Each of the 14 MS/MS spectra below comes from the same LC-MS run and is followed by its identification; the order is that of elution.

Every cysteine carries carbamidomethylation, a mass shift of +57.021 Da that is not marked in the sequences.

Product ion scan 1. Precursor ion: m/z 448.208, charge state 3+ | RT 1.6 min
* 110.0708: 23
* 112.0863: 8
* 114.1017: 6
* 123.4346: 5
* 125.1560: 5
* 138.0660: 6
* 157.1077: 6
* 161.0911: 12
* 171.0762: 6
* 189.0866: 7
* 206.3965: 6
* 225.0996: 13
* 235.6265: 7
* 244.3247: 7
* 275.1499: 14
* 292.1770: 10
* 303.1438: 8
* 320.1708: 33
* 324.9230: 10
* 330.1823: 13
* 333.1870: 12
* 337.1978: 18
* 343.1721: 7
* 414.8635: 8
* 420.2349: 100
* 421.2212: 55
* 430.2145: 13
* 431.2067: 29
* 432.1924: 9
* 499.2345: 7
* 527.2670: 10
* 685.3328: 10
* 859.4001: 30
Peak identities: y3 333.1870; y4 2+ 235.6265; y5 527.2670; y7 685.3328; y7 2+ 343.1721; y9 859.4001; b2 189.0866; y1-H2O 157.1077; b2-H2O 171.0762; a2 161.0911; H immonium 110.0708; R-NH3 immonium 112.0863
Top candidate: TSASHSSASGHTGR
Probability correct: 0.90
Intensity explained: 27% | Measured neutral mass: 1341.602 Da | Stretches of unproven order: T1-S2, A3-H5, A8-S9, T12-R14

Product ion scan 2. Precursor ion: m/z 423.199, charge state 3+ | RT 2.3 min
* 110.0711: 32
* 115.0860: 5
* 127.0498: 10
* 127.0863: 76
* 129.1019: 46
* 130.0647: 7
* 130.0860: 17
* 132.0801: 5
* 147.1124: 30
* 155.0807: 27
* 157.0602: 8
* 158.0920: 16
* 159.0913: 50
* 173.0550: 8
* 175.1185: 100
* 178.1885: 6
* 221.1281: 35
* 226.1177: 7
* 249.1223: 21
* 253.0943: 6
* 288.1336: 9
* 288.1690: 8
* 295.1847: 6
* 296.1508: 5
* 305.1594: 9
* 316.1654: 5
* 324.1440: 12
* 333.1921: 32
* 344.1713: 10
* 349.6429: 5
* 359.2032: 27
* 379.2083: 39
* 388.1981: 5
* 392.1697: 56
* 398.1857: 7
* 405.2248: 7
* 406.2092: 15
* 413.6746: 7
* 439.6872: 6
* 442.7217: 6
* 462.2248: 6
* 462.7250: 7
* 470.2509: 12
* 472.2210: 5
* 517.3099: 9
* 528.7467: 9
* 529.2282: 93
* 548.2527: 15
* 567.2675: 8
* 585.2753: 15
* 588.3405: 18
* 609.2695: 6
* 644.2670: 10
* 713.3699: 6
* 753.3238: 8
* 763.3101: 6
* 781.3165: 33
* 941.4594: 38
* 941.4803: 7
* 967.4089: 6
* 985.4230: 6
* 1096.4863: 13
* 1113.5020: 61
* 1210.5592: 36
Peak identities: y1 147.1124; y2 333.1921; y3 470.2509; y4 585.2753; y5 713.3699; y7 2+ 442.7217; y8 941.4594; y9 2+ 528.7467; y10 1113.5020; y11 1210.5592; b2 155.0807; y1-H2O 129.1019; y1-NH3 130.0860; y2-NH3 316.1654; y4-H2O 567.2675; y8-H2O 2+ 462.2248; y8-NH3 2+ 462.7250; y10-NH3 1096.4863; y10-H2O 2+ 548.2527; b9-NH3 781.3165; a2 127.0863; int GD 173.0550; int DH 253.0943; int HW-CO 296.1508; int HW 324.1440; H immonium 110.0711; W immonium 159.0913
Top candidate: GPGDGGNKDHWK
Probability correct: 0.99
Intensity explained: 50% | Measured neutral mass: 1266.575 Da | Stretches of unproven order: G6-N7

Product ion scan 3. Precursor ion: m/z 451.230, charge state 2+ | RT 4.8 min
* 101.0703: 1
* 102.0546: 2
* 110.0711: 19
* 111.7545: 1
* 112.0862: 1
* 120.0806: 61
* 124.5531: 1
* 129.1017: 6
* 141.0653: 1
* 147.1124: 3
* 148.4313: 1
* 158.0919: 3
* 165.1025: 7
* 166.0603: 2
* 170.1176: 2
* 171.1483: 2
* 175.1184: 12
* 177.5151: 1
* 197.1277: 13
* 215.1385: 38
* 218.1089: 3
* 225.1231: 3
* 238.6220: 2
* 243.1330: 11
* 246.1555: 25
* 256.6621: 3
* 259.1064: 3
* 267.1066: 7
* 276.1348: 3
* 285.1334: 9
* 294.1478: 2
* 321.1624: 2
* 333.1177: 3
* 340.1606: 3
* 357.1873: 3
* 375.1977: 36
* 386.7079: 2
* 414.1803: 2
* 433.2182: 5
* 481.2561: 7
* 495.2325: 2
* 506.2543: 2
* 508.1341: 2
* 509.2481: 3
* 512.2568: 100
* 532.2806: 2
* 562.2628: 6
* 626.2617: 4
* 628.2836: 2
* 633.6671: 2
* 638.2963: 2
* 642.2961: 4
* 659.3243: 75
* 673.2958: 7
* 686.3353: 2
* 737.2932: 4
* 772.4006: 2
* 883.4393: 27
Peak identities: y1 175.1184; y2 246.1555; y3 375.1977; y4 512.2568; y5 659.3243; y6 772.4006; y6 2+ 386.7079; b2 243.1330; y1-NH3 158.0919; y3-H2O 357.1873; y4-NH3 495.2325; y5-NH3 642.2961; y5-H2O 2+ 321.1624; b2-H2O 225.1231; b4-H2O 509.2481; b5-H2O 638.2963; a1 102.0546; a2 215.1385; int HE 267.1066; int FH 285.1334; H immonium 110.0711; R-NH3 immonium 112.0862; F immonium 120.0806
Top candidate: ELFHEAR
Probability correct: 0.99
Intensity explained: 75% | Measured neutral mass: 900.445 Da | Stretches of unproven order: none

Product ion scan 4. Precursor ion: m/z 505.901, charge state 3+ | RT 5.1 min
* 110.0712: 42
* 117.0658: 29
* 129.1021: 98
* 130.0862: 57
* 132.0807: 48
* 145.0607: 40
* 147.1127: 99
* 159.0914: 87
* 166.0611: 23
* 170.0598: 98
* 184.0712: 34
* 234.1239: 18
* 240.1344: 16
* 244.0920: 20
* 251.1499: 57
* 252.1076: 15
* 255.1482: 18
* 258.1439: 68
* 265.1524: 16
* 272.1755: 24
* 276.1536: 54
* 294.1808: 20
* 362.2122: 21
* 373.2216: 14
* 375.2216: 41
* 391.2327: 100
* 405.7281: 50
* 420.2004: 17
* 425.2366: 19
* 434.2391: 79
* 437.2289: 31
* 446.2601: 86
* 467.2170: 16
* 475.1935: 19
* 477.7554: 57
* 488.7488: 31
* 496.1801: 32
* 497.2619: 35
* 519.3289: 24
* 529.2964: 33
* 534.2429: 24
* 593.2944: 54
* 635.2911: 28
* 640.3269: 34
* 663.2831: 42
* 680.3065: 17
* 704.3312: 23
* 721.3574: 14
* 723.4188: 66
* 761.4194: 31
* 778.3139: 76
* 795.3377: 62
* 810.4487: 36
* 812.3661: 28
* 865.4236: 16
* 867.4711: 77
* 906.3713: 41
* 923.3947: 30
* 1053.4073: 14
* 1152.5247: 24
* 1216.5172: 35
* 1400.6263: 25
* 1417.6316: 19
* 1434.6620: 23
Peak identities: y1 147.1127; y2 276.1536; y3 375.2216; y4 446.2601; y5 593.2944; y6 721.3574; y10 1216.5172; b3 437.2289; b5 680.3065; b6 795.3377; b7 923.3947; y1-H2O 129.1021; y1-NH3 130.0862; y2-H2O 258.1439; y5-CH4SO 529.2964; y6-NH3 704.3312; y10-CH4SO 1152.5247; b4-NH3 534.2429; b5-NH3 663.2831; b6-NH3 778.3139; b7-NH3 906.3713; b8-NH3 1053.4073; a2 272.1755; int NE 244.0920; int LH 251.1499; int HN 252.1076; H immonium 110.0712; W immonium 159.0914
Top candidate: WLHNEDQM[+15.9949]AVEK
Probability correct: 0.99
Intensity explained: 50% | Measured neutral mass: 1514.681 Da | Stretches of unproven order: W1-L2, N4-E5

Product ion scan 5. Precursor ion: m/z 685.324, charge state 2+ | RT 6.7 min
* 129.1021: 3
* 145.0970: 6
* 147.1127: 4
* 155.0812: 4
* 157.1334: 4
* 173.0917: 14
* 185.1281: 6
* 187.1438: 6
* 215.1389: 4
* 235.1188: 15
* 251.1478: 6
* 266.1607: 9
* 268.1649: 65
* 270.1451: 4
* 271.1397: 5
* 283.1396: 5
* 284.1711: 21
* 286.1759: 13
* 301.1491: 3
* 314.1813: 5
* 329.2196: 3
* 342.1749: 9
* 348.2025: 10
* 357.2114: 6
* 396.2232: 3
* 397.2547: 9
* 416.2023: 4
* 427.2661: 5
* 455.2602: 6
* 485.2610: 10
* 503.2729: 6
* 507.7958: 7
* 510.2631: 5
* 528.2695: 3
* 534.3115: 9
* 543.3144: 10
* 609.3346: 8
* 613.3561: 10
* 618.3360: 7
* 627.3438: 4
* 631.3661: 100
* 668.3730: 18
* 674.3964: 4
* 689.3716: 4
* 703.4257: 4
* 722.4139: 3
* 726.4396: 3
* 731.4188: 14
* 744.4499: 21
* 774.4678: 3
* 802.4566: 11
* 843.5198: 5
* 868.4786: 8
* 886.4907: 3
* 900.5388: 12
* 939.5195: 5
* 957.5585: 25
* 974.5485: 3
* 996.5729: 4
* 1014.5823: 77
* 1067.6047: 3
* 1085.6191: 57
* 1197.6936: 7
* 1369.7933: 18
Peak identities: y1 147.1127; y6 668.3730; y8 868.4786; y1-H2O 129.1021
Top candidate: CPEDSLPPVNNK
Probability correct: 0.90
Intensity explained: 4% | Measured neutral mass: 1368.633 Da | Stretches of unproven order: C1-D4, S5-L6, P7-N11

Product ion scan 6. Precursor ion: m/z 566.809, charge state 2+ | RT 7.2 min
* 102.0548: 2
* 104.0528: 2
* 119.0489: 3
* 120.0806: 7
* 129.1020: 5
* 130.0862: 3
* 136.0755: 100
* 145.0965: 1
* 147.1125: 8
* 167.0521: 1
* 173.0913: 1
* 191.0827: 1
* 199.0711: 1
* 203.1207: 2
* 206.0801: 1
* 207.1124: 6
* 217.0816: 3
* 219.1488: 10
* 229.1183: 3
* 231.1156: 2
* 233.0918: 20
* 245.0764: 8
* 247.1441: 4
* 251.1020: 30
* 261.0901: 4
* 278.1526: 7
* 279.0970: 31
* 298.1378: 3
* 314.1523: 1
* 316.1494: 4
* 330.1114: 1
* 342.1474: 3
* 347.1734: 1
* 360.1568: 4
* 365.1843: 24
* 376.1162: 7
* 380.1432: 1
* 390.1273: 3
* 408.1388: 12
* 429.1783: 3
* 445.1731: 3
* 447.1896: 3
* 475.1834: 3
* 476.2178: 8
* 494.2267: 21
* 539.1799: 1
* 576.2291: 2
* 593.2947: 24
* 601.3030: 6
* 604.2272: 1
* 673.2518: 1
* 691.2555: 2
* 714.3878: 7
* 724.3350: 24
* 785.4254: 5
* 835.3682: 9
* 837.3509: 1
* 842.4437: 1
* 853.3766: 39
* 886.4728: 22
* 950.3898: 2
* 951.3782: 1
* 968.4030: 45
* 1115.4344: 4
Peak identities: y5 601.3030; y6 714.3878; y7 785.4254; y8 886.4728; b2 247.1441; a2 219.1488; F immonium 120.0806
Top candidate: FVTAINNTPR
Probability correct: 0.90
Intensity explained: 11% | Measured neutral mass: 1131.603 Da | Stretches of unproven order: F1-V2, N6-R10

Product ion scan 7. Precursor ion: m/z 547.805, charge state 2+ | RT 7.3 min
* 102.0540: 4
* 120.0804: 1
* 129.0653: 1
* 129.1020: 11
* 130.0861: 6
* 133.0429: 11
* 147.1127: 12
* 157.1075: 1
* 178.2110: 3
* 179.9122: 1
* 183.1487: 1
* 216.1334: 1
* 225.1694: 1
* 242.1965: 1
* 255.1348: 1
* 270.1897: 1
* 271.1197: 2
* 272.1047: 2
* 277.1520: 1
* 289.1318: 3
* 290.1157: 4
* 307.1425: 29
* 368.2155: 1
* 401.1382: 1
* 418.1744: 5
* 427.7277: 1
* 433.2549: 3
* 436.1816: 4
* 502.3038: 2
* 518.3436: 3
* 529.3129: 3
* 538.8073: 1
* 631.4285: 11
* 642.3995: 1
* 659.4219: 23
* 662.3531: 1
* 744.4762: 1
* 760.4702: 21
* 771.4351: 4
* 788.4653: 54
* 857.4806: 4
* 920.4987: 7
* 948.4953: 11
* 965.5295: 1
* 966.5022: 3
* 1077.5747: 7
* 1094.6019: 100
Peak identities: y1 147.1127; y2 307.1425; y3 436.1816; y5 662.3531; b2 270.1897; b3 433.2549; b5 659.4219; b6 788.4653; b7 948.4953; y1-H2O 129.1020; y1-NH3 130.0861; y2-H2O 289.1318; y2-NH3 290.1157; y3-H2O 418.1744; b4-NH3 529.3129; b5-NH3 642.3995; b6-NH3 771.4351; a2 242.1965; a5 631.4285; a6 760.4702; a7 920.4987; precursor 1094.6019; int IY 277.1520; E immonium 102.0540; C(cam) immonium 133.0429
Top candidate: RIYLLECK
Probability correct: 0.99
Intensity explained: 88% | Measured neutral mass: 1093.595 Da | Stretches of unproven order: R1-I2

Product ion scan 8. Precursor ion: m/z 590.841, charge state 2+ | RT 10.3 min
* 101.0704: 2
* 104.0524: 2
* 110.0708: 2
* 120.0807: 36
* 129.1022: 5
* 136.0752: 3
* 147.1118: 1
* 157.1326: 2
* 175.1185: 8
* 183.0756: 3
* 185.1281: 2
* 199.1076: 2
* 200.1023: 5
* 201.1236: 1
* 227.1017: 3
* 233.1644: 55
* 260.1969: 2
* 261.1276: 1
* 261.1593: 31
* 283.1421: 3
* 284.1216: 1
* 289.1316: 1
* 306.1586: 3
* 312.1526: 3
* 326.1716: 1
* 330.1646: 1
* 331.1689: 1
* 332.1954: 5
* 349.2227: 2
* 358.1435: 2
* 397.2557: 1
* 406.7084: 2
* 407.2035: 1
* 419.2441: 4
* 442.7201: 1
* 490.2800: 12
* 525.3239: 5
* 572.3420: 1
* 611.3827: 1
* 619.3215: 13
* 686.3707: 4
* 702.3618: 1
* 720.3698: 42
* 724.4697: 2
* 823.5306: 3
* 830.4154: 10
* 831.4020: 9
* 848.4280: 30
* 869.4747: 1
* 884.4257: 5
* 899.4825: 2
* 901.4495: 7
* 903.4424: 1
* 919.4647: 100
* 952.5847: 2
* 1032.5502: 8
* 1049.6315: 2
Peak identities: y1 147.1118; y2 260.1969; y3 397.2557; y5 611.3827; y6 724.4697; y7 823.5306; y8 952.5847; y9 1049.6315; y9 2+ 525.3239; b3 358.1435; y1-H2O 129.1022; M immonium 104.0524; H immonium 110.0708
Top candidate: MPEVITIHLK
Probability correct: 0.90
Intensity explained: 7% | Measured neutral mass: 1179.667 Da | Stretches of unproven order: T6-I7

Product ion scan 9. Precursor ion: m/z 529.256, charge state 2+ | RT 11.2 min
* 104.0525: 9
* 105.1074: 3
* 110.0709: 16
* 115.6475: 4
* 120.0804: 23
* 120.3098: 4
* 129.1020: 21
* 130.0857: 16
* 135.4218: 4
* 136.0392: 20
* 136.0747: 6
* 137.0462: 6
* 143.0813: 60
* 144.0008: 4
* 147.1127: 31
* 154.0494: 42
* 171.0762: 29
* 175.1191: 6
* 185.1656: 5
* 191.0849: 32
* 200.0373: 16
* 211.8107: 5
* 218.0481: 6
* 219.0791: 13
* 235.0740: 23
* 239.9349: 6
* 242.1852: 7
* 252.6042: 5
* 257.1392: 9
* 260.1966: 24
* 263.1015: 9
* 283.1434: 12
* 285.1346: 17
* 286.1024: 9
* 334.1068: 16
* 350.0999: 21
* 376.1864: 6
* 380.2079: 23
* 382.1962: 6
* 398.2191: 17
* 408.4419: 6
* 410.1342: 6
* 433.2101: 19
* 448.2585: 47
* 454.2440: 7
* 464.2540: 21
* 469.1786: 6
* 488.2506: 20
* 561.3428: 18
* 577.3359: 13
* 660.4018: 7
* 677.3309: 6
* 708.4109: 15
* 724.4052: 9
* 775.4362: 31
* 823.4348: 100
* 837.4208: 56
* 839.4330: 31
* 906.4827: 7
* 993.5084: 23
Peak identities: y1 147.1127; y2 260.1966; y4 448.2585; y5 561.3428; y6 708.4109; y7 823.4348; b2 235.0740; b3 350.0999; y1-H2O 129.1020; y1-NH3 130.0857; y2-H2O 242.1852; b2-CH4SO 171.0762; b3-CH4SO 286.1024; int DFI 376.1864; int M[+15.9949]DF 410.1342; int DFIG 433.2101; M immonium 104.0525; F immonium 120.0804
Top candidate: SM[+15.9949]DFIGMIK
Probability correct: 0.98
Intensity explained: 41% | Measured neutral mass: 1056.497 Da | Stretches of unproven order: S1-M2, G6-M7

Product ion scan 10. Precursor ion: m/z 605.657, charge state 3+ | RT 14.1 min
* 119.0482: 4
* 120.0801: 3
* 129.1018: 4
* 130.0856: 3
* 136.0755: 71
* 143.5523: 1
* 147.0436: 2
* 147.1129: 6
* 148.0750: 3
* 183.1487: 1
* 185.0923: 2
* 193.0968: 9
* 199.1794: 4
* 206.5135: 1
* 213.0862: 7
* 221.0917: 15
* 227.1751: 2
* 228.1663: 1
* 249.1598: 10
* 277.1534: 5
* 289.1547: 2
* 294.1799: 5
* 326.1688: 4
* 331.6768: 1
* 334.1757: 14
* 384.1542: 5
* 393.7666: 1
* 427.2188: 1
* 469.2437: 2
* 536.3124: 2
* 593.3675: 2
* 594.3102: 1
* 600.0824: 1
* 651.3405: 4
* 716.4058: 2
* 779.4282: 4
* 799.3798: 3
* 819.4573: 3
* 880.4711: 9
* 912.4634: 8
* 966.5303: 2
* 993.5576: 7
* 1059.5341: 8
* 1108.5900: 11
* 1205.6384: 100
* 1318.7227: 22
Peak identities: y1 147.1129; y2 294.1799; y4 536.3124; y5 651.3405; y5 2+ 326.1688; y6 779.4282; y7 880.4711; y8 993.5576; y9 1108.5900; y10 1205.6384; y11 1318.7227; y12 2+ 716.4058; b2 221.0917; b3 384.1542; y1-H2O 129.1018; y1-NH3 130.0856; y2-NH3 277.1534; y10-H2O 2+ 594.3102; a2 193.0968; int PD-CO 185.0923; int IL-CO 199.1794; int PD 213.0862; int IL 227.1751; int GYI 334.1757; int PDIT 427.2188; F immonium 120.0801; Y immonium 136.0755
Top candidate: YGYILPDITKDELFK
Probability correct: 0.99
Intensity explained: 85% | Measured neutral mass: 1813.949 Da | Stretches of unproven order: Y1-G2, E12-L13

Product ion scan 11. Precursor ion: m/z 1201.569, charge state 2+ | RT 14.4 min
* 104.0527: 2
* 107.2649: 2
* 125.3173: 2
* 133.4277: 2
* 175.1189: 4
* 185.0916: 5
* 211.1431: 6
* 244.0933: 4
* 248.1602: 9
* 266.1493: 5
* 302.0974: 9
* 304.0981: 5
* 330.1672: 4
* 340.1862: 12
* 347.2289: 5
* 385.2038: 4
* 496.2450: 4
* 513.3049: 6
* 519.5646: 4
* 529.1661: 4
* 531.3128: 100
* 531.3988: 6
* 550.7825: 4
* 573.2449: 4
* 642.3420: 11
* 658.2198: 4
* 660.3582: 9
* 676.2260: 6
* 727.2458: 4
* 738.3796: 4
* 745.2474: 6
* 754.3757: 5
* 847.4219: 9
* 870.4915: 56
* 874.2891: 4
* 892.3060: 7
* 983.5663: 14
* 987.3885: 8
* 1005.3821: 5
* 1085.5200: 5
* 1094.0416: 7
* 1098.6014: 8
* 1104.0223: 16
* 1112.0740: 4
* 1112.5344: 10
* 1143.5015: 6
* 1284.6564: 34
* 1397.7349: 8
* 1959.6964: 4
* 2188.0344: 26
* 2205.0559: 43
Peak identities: y2 248.1602; y3 347.2289; y5 531.3128; y6 660.3582; y8 870.4915; y9 983.5663; y10 1098.6014; y12 1284.6564; y13 1397.7349; b3 304.0981; b7 676.2260; b9 892.3060; b10 1005.3821; y5-H2O 513.3049; y6-H2O 642.3420; b6-H2O 529.1661; b7-H2O 658.2198; b8-H2O 745.2474; b9-H2O 874.2891; b10-H2O 987.3885; int PS 185.0916; int LP 211.1431; int EGG 244.0933; int GDE 302.0974; int SEL 330.1672; int PLE 340.1862; M immonium 104.0527
Top candidate: MGDEGGESELLGEDLPLEPSVTK
Probability correct: 0.99
Intensity explained: 66% | Measured neutral mass: 2401.123 Da | Stretches of unproven order: M1-D3, E4-E7, S8-E9, G12-E13, P16-L17, P19-S20, T22-K23

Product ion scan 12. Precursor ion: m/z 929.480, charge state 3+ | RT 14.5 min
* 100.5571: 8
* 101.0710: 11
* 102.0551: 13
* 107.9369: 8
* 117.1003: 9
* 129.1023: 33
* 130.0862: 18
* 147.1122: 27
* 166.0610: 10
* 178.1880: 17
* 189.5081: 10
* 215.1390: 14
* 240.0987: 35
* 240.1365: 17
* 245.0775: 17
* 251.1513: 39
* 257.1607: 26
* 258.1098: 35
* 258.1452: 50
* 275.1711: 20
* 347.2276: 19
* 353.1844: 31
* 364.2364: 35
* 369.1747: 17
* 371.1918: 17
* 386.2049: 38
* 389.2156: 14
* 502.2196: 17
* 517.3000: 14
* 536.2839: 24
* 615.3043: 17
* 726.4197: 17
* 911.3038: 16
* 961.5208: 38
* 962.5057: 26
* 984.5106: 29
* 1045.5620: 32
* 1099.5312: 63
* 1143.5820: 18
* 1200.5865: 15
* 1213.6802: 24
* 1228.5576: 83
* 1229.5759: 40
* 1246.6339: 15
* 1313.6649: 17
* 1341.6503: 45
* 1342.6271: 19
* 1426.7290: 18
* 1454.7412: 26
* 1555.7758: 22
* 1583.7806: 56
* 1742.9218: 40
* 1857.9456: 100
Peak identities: y1 147.1122; y3 347.2276; y7 2+ 389.2156; y9 961.5208; b2 251.1513; b3 364.2364; b10 1228.5576; b11 1341.6503; b13 1555.7758; b20 2+ 1099.5312; y1-H2O 129.1023; y1-NH3 130.0862; y11-NH3 1143.5820; y17-H2O 1742.9218; Q immonium 101.0710; E immonium 102.0551
Top candidate: LHIPWSYEDSLTIAQAPSSTEISLK
Probability correct: 0.90
Intensity explained: 37% | Measured neutral mass: 2785.418 Da | Stretches of unproven order: L1-H2, P4-S10, T12-I13, A14-A16, P17-S18, S19-T20, E21-I22, S23-L24

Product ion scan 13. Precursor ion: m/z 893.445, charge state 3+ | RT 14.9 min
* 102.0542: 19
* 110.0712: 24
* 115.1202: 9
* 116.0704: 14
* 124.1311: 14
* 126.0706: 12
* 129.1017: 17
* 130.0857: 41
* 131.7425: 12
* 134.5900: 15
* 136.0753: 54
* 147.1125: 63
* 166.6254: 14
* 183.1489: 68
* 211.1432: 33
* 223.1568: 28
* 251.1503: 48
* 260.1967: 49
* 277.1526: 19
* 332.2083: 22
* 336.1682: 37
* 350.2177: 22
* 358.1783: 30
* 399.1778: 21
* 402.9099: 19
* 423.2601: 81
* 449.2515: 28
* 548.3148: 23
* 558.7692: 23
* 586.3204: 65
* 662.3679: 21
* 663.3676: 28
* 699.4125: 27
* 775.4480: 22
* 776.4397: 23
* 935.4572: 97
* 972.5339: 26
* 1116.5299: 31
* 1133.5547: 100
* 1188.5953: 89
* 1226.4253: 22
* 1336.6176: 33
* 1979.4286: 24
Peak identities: y1 147.1125; y2 260.1967; y3 423.2601; y4 586.3204; y5 699.4125; y7 972.5339; y9 1188.5953; b3 336.1682; b4 449.2515; b5 548.3148; b6 662.3679; b7 775.4480; b10 1133.5547; y1-H2O 129.1017; y1-NH3 130.0857; b10-NH3 1116.5299; b10-NH3 2+ 558.7692; int PL-CO 183.1489; int PL 211.1432; int HL-CO 223.1568; int HL 251.1503; int LY 277.1526; int HLV 350.2177; int PLM[+15.9949] 358.1783; E immonium 102.0542; H immonium 110.0712; Y immonium 136.0753
Top candidate: TPHLVNLNEDPLM[+15.9949]SECLLYYIK
Probability correct: 0.99
Intensity explained: 74% | Measured neutral mass: 2677.313 Da | Stretches of unproven order: T1-H3, N8-D10, P11-M13, S14-E15, C16-L17

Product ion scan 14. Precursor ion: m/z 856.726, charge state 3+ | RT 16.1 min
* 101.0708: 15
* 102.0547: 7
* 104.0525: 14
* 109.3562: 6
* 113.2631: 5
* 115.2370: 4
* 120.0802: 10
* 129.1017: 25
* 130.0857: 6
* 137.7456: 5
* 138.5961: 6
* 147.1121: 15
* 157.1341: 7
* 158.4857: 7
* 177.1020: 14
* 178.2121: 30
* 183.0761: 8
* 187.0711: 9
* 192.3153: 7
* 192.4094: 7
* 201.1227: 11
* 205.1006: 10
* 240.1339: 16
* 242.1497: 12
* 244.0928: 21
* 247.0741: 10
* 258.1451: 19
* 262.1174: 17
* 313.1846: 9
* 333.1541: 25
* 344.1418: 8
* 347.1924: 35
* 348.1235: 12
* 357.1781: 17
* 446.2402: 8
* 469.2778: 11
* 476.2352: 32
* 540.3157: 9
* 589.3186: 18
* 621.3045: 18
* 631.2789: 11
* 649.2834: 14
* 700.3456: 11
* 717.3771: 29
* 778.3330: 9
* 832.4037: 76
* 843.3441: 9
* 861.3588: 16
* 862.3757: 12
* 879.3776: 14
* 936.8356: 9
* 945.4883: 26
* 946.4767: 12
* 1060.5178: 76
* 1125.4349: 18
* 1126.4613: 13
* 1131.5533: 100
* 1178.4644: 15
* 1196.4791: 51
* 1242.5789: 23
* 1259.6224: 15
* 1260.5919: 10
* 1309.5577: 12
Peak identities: y1 147.1121; y3 347.1924; y4 476.2352; y5 589.3186; y6 717.3771; y7 832.4037; y8 945.4883; y9 1060.5178; y10 1131.5533; y11 1259.6224; b2 258.1451; b5 649.2834; b6 778.3330; b7 879.3776; b9 1125.4349; b10 1196.4791; b11 1309.5577; y1-H2O 129.1017; y1-NH3 130.0857; y6-NH3 700.3456; y11-NH3 1242.5789; y11-H2O 2+ 621.3045; b2-H2O 240.1339; b7-H2O 861.3588; b10-H2O 1178.4644; a1 102.0547; int DA 187.0711; int LQ 242.1497; int DQ 244.0928; int MD 247.0741; int ALQ 313.1846; int TMD 348.1235; int IDQ 357.1781; Q immonium 101.0708; M immonium 104.0525; F immonium 120.0802
Top candidate: EKDFEETMDALQADIDQLEAEK
Probability correct: 0.99
Intensity explained: 75% | Measured neutral mass: 2567.156 Da | Stretches of unproven order: E1-K2, D3-E5, M8-D9, A20-E21

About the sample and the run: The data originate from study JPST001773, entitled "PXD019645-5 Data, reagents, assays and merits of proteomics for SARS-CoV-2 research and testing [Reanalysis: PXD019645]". Protein cleavage by trypsin. Which instrument? Orbitrap Fusion Lumos.